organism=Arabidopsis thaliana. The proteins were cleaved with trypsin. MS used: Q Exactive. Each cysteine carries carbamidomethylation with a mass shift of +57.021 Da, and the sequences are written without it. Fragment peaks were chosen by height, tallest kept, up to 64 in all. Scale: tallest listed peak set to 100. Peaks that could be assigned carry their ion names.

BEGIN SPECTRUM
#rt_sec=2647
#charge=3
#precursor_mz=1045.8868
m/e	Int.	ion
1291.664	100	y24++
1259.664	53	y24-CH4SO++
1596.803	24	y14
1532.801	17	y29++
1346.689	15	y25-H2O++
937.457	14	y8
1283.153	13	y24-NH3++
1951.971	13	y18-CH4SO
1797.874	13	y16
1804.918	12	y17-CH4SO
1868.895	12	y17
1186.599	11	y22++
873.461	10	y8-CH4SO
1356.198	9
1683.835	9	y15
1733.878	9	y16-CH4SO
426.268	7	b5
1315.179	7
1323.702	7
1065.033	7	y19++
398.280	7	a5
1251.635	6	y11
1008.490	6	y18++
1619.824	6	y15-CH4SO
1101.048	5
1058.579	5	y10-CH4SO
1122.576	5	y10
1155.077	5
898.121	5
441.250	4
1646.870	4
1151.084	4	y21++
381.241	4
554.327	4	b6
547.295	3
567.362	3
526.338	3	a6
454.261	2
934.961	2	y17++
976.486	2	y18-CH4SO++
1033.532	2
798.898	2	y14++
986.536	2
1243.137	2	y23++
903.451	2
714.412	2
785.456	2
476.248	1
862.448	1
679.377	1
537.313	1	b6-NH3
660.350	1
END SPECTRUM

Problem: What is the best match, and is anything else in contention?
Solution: AGLALQPIATALFANSPFTEGKPNGFLSM[+15.9949]R
Confidence: 99%
Competing matches: none